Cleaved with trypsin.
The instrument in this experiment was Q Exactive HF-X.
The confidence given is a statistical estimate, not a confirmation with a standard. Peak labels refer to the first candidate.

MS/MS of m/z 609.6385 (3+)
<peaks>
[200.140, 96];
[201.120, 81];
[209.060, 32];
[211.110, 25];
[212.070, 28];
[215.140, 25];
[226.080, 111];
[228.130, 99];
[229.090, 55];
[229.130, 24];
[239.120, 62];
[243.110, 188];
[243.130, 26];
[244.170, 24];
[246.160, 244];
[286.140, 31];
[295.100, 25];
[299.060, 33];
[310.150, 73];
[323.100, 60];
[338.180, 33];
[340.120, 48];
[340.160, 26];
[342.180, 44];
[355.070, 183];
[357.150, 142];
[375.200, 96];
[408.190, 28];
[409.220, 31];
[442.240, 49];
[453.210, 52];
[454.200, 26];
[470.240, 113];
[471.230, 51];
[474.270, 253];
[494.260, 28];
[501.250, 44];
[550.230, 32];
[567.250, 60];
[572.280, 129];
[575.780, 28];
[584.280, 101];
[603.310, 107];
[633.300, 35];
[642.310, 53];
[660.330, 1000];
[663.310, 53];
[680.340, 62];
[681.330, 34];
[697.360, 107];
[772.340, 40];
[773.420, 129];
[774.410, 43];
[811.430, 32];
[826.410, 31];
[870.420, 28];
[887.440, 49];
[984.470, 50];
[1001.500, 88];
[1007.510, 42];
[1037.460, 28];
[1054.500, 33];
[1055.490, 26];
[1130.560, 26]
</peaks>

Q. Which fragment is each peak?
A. 246.160 = y2 +AR; 375.200 = y3 +E; 474.270 = y4 +V; 603.310 = y5 +E; 660.330 = y6 +G; 773.420 = y7 +L; 1001.500 = y9 +NN; 501.250 = y9 2+; 1130.560 = y10 +E; 243.110 = b2 +NQ; 357.150 = b3 +N; 470.240 = b4 +I; 584.280 = b5 +N; 697.360 = b6 +L; 826.410 = b7 +E; 1054.500 = b9 +NN; 229.130 = y2-NH3; 642.310 = y6-H2O; 870.420 = y8-NH3; 984.470 = y9-NH3; 226.080 = b2-NH3; 340.120 = b3-NH3; 453.210 = b4-NH3; 567.250 = b5-NH3; 680.340 = b6-NH3; 1037.460 = b9-NH3; 442.240 = a4; 286.140 = int(GEV); 342.180 = int(NIN)

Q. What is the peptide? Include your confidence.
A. NQNINLENNLGEVEAR, 0.99

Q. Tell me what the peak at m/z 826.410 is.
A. The peak at m/z 826.410 comes from b7, that is, the first 7 residues (NQNINLE), charge 1+.

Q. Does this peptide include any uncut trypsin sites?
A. None.